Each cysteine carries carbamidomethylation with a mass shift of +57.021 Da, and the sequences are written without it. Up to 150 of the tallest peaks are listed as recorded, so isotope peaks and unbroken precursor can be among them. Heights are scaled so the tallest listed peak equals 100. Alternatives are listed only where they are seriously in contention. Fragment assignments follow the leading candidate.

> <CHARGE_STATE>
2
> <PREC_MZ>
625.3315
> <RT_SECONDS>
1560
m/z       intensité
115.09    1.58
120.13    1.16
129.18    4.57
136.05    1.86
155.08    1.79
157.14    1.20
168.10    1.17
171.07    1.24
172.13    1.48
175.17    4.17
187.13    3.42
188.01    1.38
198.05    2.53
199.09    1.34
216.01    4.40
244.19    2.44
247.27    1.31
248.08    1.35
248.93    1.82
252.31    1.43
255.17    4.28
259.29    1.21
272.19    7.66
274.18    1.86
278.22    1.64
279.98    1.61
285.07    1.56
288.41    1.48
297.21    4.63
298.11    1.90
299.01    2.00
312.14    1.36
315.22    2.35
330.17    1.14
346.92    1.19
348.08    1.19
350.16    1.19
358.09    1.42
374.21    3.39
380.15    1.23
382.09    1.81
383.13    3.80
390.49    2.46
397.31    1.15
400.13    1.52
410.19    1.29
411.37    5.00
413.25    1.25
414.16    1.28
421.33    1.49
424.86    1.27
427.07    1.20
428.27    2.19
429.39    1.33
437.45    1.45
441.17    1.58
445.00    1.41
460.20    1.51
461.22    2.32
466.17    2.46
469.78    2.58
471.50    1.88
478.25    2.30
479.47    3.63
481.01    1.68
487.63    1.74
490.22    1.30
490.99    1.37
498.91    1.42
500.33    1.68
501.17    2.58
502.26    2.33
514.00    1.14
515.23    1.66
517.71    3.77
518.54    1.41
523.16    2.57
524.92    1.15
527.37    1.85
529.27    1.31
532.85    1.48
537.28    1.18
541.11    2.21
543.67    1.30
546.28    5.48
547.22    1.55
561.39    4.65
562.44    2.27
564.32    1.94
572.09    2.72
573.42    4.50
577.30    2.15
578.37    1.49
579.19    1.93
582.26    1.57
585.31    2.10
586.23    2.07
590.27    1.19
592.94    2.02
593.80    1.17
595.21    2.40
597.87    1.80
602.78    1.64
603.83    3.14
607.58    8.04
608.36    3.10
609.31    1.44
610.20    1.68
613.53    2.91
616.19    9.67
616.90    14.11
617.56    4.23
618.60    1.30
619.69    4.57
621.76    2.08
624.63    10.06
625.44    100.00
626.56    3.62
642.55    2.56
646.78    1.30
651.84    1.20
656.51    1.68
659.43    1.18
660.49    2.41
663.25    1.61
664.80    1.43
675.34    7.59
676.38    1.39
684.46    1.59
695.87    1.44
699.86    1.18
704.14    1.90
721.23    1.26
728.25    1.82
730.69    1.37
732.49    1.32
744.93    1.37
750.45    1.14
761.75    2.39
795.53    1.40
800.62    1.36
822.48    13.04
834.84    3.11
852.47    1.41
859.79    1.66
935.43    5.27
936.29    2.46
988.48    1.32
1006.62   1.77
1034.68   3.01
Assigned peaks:
ion	m/z
immonium F	120.13
y(1)	175.17
b(2)-H2O	198.05
b(2)	216.01
b(3)-H2O	297.21
b(3)	315.22
y(3)	374.21
b(4)-H2O	410.19
b(4)	428.27
y(5)	546.28
y(5) 13C	547.22
y(10)^2	561.39
prec-H2O^2	616.19
y(6)	675.34
y(6) 13C	676.38
y(7)	822.48
y(8)	935.43
y(8) 13C	936.29
y(9)	1034.68
Call: QSVIFEGDKAR (0.99)
Modified residues: none
Formula: C54H88N16O18
Precursor error: +1.8 ppm
Share of listed intensity explained: 17%
Backbone bonds with an ion: 8 of 10
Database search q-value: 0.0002
Neutral mass: 1248.648 Da

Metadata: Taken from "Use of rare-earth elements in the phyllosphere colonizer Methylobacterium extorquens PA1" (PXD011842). The origin of the sample is Methylorubrum extorquens PA1. Recorded for this sample: strain: PA1; material: bacterial cells. Proteins were cut into peptides with trypsin. Measured on Orbitrap Fusion (HCD). Expect fragment mass errors of up to 0.5 m/z.